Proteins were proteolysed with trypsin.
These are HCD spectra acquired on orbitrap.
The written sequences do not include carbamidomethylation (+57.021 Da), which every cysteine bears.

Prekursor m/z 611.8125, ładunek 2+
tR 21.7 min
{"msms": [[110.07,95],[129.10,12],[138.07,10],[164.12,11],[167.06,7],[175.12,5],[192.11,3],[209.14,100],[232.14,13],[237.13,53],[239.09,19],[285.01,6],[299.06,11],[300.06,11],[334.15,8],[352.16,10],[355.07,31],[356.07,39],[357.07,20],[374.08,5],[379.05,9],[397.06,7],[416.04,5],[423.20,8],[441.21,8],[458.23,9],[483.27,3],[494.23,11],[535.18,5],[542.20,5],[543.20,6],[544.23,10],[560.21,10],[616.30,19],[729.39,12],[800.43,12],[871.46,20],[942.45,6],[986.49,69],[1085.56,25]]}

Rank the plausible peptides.
HVDAAIGTPEGR
ID confidence: 0.99

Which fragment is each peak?
175.12 y1; 232.14 y2; 458.23 y4; 616.30 y6; 729.39 y7; 800.43 y8; 871.46 y9; 986.49 y10; 1085.56 y11; 237.13 b2; 352.16 b3; 423.20 b4; 494.23 b5; 441.21 y4-NH3; 334.15 b3-H2O; 209.14 a2; 110.07 H immonium